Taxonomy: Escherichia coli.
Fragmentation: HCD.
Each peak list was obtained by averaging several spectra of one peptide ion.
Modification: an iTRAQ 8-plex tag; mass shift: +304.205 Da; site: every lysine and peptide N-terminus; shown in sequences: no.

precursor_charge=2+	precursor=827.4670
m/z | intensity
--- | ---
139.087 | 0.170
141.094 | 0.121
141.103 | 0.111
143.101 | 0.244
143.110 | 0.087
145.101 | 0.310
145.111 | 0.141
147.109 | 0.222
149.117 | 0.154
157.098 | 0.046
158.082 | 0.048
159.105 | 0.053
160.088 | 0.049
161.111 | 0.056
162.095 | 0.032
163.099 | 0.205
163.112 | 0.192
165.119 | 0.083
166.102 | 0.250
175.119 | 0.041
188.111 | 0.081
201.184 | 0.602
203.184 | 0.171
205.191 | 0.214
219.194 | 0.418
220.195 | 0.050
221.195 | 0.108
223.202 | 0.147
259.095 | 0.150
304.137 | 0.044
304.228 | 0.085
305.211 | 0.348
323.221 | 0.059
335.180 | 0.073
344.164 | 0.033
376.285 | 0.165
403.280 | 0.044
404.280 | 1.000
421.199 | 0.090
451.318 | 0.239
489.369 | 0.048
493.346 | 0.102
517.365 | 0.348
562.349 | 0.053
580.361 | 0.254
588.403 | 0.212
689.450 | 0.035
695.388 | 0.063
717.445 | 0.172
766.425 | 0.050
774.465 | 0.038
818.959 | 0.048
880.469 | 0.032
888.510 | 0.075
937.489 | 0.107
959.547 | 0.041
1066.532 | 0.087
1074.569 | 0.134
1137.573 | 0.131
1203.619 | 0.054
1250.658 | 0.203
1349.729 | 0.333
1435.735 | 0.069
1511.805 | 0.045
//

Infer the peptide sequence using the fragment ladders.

The precursor m/z of 827.4670 at charge 2+ translates to a neutral mass of 1652.919 Da.

y ions: C-terminus first, starting mass water plus a proton (19.018):
y1 451.318: +432.300 = K(+304.21)
y2 580.361: +129.043 = E
y3 695.388: +115.027 = D
y4 766.425: +71.037 = A
y5 880.469: +114.044 = N
y6 937.489: +57.020 = G
y7 1066.532: +129.043 = E
y8 1137.573: +71.041 = A
y9 1250.658: +113.085 = L/I
Remaining mass between the last y ion and MH+: 403.27 = V with the terminal +304.21

b ladder from the N-terminus, baseline proton = 1.007:
b1 404.280: +403.273 = V with the terminal +304.21
b2 517.365: +113.085 = L/I
b3 588.403: +71.038 = A
b4 717.445: +129.042 = E
b5 774.465: +57.020 = G
b6 888.510: +114.045 = N
b7 959.547: +71.037 = A
b8 1074.569: +115.022 = D
b9 1203.619: +129.050 = E
Between the last b ion and the whole peptide (MH+ - H2O): 432.30 = K(+304.21)

The peptide comes out as VLAEGNADEK, calculated mass 1652.919 Da. The mass differences alone cannot distinguish L from I.

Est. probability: 99%
Ions assigned: y1 = 451.318, y2 = 580.361, y3 = 695.388, y4 = 766.425, y5 = 880.469, y6 = 937.489, y7 = 1066.532, y8 = 1137.573, y9 = 1250.658, b1 = 404.280, b2 = 517.365, b3 = 588.403, b4 = 717.445, b5 = 774.465, b6 = 888.510, b7 = 959.547, b8 = 1074.569, b9 = 1203.619, y2-H2O = 562.349, a1 = 376.285, a2 = 489.369, a4 = 689.450, p-NH3++ = 818.959, intact tag = 305.211